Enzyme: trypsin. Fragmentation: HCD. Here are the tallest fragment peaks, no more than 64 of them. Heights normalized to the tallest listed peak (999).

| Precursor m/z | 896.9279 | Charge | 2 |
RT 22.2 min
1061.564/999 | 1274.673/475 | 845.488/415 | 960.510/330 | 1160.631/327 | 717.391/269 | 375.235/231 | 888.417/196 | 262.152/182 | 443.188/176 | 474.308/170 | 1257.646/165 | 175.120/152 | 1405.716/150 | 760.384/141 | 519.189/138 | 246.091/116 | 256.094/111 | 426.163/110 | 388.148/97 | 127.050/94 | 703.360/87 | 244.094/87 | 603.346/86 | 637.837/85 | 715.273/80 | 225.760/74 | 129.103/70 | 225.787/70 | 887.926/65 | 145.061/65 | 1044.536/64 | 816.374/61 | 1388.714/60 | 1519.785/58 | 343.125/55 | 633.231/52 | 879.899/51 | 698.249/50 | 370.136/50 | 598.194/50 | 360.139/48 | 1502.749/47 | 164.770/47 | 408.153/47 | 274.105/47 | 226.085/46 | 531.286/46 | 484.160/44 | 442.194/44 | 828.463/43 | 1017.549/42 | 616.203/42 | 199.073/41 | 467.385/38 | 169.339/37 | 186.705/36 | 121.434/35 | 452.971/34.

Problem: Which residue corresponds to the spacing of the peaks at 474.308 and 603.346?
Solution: The spacing comes out at 129.038. That corresponds to glutamate (E), residue mass 129.043.

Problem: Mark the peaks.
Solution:
* 1061.564 = y9
* 1274.673 = y11
* 845.488 = y7
* 960.510 = y8
* 1160.631 = y10
* 717.391 = y6
* 375.235 = y3
* 888.417 = precursor-NH3++
* 262.152 = y2
* 474.308 = y4
* 1257.646 = y11-NH3
* 175.120 = y1
* 1405.716 = y12
* 760.384 = y13++
* 519.189 = b5
* 246.091 = internal NM
* 256.094 = b3-H2O
* 388.148 = b4
* 127.050 = b2-H2O
* 703.360 = y12++
* 244.094 = internal EN
* 603.346 = y5
* 637.837 = y11++
* 715.273 = b7-NH3
* 887.926 = precursor-H2O++
* 145.061 = b2
* 1044.536 = y9-NH3
* 633.231 = b6
* 370.136 = b4-H2O
* 274.105 = b3
* 226.085 = internal EN-H2O
* 531.286 = y9++
* 828.463 = y7-NH3
* 616.203 = b6-NH3

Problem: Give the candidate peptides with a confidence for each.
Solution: GSENMNVTDKNEVISR 0.99

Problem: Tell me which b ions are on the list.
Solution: b2, b3, b4, b5 and b6.